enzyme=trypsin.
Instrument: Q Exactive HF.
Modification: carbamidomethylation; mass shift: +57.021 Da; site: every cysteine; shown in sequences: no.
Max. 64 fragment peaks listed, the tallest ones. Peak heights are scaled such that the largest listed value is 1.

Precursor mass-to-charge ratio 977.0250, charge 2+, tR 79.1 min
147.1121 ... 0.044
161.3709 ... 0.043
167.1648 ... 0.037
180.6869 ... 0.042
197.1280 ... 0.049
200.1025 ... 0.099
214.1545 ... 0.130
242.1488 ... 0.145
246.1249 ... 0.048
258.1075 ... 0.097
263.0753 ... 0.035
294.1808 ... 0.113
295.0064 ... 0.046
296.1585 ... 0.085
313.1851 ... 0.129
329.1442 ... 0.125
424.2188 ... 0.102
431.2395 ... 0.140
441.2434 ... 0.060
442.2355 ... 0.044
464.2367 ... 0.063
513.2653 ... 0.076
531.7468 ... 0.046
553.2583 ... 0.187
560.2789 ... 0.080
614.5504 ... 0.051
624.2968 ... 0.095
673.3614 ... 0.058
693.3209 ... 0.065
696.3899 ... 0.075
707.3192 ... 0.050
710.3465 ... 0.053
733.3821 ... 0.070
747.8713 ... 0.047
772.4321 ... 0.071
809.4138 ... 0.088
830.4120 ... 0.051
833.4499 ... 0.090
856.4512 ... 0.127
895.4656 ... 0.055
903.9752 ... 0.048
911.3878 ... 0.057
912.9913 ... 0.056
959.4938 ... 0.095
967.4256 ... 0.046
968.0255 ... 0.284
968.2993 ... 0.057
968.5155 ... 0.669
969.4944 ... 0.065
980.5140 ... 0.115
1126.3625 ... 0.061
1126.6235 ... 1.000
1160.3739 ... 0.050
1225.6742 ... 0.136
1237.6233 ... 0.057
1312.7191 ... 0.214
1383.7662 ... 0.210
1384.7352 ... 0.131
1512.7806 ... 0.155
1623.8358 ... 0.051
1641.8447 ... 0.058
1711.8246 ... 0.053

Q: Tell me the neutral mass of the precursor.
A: Taking the proton mass 1.00728 off the m/z and then multiplying by 2 gives 1952.035 Da.

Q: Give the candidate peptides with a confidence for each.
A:
1) QLAQEASVPKEVIEHFK (firm, 99%)

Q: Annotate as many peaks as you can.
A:
  147.1121 y1
  294.1808 y2
  431.2395 y3
  560.2789 y4
  673.3614 y5
  772.4321 y6
  1126.6235 y9
  1225.6742 y10
  1312.7191 y11
  1383.7662 y12
  1512.7806 y13
  856.4512 y15++
  912.9913 y16++
  242.1488 b2
  313.1851 b3
  441.2434 b4
  903.9752 b16++
  1623.8358 y14-NH3
  296.1585 b3-NH3
  424.2188 b4-NH3
  553.2583 b5-NH3
  624.2968 b6-NH3
  710.3465 b7-H2O
  809.4138 b8-H2O
  1641.8447 b15-H2O
  895.4656 b16-NH3++
  214.1545 a2
  968.0255 precursor-H2O++
  968.5155 precursor-NH3++
  197.1280 VP internal
  200.1025 AQ internal
  258.1075 QE internal
  329.1442 AQE internal
  696.3899 PKEVIE internal

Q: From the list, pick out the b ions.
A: b2, b3, b4 and b16.